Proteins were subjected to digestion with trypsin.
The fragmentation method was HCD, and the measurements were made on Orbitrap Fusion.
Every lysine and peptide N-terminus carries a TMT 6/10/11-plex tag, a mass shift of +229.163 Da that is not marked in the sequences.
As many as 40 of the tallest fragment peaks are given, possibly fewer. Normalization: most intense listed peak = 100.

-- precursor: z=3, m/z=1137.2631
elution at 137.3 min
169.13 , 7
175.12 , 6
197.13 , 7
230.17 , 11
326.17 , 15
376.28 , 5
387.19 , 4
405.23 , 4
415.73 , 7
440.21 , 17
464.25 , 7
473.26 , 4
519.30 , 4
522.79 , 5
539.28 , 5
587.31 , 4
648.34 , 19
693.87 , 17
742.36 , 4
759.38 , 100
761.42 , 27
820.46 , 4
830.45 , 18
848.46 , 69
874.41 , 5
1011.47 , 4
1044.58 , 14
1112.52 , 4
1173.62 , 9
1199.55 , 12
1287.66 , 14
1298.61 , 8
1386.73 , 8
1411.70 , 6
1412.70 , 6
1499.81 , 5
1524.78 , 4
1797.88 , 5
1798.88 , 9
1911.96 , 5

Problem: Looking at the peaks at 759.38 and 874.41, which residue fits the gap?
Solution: With a residue mass of 115.03, aspartate (D) matches the gap of 115.03.

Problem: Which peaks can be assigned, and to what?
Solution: 175.12 -> y1 +R, 405.23 -> y3 +MV, 759.38 -> y6 +PQE, 874.41 -> y7 +D, 1011.47 -> y8 +H, 1112.52 -> y9 +T, 1199.55 -> y10 +S, 1298.61 -> y11 +V, 1411.70 -> y12 +L, 1524.78 -> y13 +I, 1797.88 -> y16 +GTD, 519.30 -> b3 +TST, 648.34 -> b4 +E, 761.42 -> b5 +L, 848.46 -> b6 +S, 1044.58 -> b8 +PV, 1173.62 -> b9 +E, 1287.66 -> b10 +N, 1386.73 -> b11 +V, 1499.81 -> b12 +I, 742.36 -> y6-NH3, 830.45 -> b6-H2O, 820.46 -> a6, 169.13 -> int PV-CO, 197.13 -> int PV, 326.17 -> int PVE, 387.19 -> int IGTD, 440.21 -> int PVEN, 539.28 -> int PVENV, 230.17 -> intact tag, 1412.70 -> y12 iso1, 1798.88 -> y16 iso1

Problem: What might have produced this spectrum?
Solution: TSTELSPVENVIIGTDILVSTHDPQEMVR
Match probability: 99%

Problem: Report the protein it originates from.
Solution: Rhea, isoform B (rhea, Q9VSL8), residues 814 to 842.